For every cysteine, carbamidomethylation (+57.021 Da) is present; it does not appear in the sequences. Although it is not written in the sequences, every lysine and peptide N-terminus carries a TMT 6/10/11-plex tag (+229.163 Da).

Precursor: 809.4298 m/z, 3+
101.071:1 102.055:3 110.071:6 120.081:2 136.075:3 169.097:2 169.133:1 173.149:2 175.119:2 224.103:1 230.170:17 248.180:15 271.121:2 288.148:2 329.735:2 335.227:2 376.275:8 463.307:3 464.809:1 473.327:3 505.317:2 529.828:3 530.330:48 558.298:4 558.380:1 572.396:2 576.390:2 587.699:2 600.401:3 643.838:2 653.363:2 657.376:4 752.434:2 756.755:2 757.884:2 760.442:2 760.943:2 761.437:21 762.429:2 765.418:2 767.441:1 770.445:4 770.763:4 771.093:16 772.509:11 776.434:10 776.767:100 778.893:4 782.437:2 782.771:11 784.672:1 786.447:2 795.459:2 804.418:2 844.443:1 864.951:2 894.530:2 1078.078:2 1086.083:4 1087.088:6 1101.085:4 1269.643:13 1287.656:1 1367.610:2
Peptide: LTRPQS(+79.97)EMDMRPVLSK
Chance of being right: 0.98
Alternatives: none found
Modified residues: phosphorylation on S6
Elemental formula: C95[13C]8H179N26[15N]2O32PS2
Monoisotopic mass: 2425.2628 Da
Bonds covered: 8 of 15
From protein: Phosphatase and actin regulator 4 (phactr4a, A0AB13A991)
Position in protein: 347-362
Species: Danio rerio
Order not fixed by the main ion series: L1-R3, P4-E7, M8-D9, P12-V13
Fragment annotation:
ion	m/z
imm(Q)	101.071
imm(E)	102.055
tag ion	230.170
MR internal	288.148
y1	376.275
y2	463.307
y6(2+)	464.809
y7(2+)	530.330
y3-H2O	558.380
y3	576.390
b3	600.401
y9(2+)	653.363
y5	772.509
precursor-H3PO4(3+)	776.767
b11-H3PO4(2+)	778.893
y13-H3PO4(2+)	864.951
b6-H3PO4	894.530
b9-H3PO4	1269.643
b9	1367.610

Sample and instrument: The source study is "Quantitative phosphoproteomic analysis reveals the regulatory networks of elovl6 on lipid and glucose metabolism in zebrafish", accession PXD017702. Taxon: Danio rerio. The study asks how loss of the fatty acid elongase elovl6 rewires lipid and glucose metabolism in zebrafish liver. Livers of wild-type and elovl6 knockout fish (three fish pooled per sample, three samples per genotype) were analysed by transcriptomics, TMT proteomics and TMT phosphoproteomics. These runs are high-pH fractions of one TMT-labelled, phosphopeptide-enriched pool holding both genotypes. Sample details: material: liver; extract: IMAC phosphopeptide enrichment; tmt mix: wild type and elovl6 knockout livers. Proteolysis: trypsin. Instrument: Q Exactive Plus; fragmentation: HCD.